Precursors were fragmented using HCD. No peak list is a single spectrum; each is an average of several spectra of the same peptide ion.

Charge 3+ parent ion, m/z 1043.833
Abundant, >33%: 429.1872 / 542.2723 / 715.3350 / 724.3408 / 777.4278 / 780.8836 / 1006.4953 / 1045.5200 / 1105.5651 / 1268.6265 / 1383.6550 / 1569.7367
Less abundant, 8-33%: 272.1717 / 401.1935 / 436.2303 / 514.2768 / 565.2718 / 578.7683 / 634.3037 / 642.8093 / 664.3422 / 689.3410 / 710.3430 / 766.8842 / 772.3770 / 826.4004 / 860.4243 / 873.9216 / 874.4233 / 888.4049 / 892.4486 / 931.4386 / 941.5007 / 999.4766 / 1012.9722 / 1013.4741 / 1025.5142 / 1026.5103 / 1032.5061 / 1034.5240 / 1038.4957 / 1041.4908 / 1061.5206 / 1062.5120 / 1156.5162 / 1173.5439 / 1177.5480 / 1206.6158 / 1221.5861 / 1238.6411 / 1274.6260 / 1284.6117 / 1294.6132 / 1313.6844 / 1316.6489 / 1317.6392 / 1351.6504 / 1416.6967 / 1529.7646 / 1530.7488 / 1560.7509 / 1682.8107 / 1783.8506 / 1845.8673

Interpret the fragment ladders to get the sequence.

Charge 3+ and m/z 1043.833 put the neutral mass of the precursor at 3128.477 Da.

y ladder as read from the C-terminus, with water plus a proton (19.018) as the base:
y? 436.2303: +417.2125 = residues left unassigned
y? 565.2718: +129.0415 = E
y? 664.3422: +99.0704 = V
y? 777.4278: +113.0856 = L/I
y? 892.4486: +115.0208 = D
y? 1006.4953: +114.0467 = N
y? 1105.5651: +99.0698 = V
y? 1268.6265: +163.0614 = Y
y? 1383.6550: +115.0285 = D
y? 1569.7367: +186.0817 = W
y? 1682.8107: +113.0740 = L/I
y? 1845.8673: +163.0566 = Y
Delta mass, final y ion to intact peptide (MH+): 1283.62 = residues left unassigned

b series, read from the N-terminus, beginning at a proton (1.007):
b? 429.1872: +428.1799 = residues left unassigned
b? 542.2723: +113.0851 = L/I
b? 689.3410: +147.0687 = F
b? 826.4004: +137.0594 = H
b? 1041.4908: +215.0904 = a gap that could be N + T, or Q + S
b? 1156.5162: +115.0254 = D
b? 1284.6117: +128.0955 = K
b? 1560.7509: +276.1392 = a gap that could be L/I + Y

Reading, N- to C-terminus: <gap 428.1799>LFH<gap 215.0904>DKYLWDYVNDLVE<gap 417.2125> (unresolved stretches are given as masses). L is written for L/I.

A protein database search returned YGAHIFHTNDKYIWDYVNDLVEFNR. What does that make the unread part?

YGAH weighs 428.181, for the gap of 428.1799.
TN weighs 215.091, for the gap of 215.0904.
FNR weighs 417.212, for the gap of 417.2125.
The peptide's calculated mass is 3128.478 Da.

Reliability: secure, 99%
Annotated peaks: 1006.50 y_8, 1569.74 y_12, 1383.66 y_11, 1268.63 y_10, 724.34 b_12++, 1105.57 y_9, 542.27 b_5, 777.43 y_6, 780.88 b_13++, 429.19 b_4, 715.34 b_12-H2O++, 892.45 y_7, 565.27 y_4, 642.81 b_11++, 931.44 b_15++, 514.28 a_5, 1682.81 y_13, 664.34 y_5, 1156.52 b_10, 689.34 b_6, 401.19 a_4, 436.23 y_3, 826.40 b_7, 874.42 b_14++ 13C, 1013.47 b_16++ 13C, 1284.61 b_11, 1294.61 y_20++, 873.92 b_14++, 1062.51 b_17++, 1845.87 y_14, 578.77 b_10++, 1012.97 b_16++, 1560.75 b_13, 772.38 b_13-NH3++, 1041.49 b_9